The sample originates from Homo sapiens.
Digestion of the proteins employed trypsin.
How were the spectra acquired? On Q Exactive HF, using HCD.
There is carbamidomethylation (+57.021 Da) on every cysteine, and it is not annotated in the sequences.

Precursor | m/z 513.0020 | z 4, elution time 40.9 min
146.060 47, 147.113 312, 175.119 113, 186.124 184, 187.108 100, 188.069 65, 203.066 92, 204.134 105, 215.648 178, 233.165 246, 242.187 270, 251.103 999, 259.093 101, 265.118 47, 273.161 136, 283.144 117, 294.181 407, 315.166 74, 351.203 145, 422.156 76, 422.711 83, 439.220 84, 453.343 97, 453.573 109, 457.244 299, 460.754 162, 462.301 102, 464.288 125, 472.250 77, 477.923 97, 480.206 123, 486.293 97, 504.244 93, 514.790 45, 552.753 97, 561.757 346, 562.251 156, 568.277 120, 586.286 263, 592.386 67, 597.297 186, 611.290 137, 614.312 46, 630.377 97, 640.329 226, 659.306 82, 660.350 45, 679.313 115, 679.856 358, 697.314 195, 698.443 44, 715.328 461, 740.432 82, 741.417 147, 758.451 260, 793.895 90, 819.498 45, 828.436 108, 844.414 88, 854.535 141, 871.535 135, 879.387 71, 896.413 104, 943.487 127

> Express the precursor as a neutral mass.
Applying (m/z − 1.00728) × 4 yields 2047.979 Da.

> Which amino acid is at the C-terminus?
Lysine, K.

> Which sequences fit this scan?
DYGKESQAKDVIEEYFK
Confidence in the match: 99%

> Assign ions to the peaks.
a2: 251.103
y5: 715.328
y2: 294.181
b10^2: 561.757
y1: 147.113
y3: 457.244
y4: 586.286
y5-H2O: 697.314
b11^2: 611.290
y4-H2O: 568.277
b10-H2O^2: 552.753
b9^2: 504.244
internal EEY: 422.156
internal GKE: 315.166
b8: 879.387

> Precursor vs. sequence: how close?
Referenced to the computed m/z of 513.0007, the error is +2.5 ppm.

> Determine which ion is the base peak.
m/z 251.103 represents a2, namely the first 2 residues (DY), charge 1+, minus CO.

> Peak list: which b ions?
b8, b9, b10 and b11.

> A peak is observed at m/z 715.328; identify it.
m/z 715.328 is labelled y5, which refers to the last 5 residues (EEYFK), charge 1+.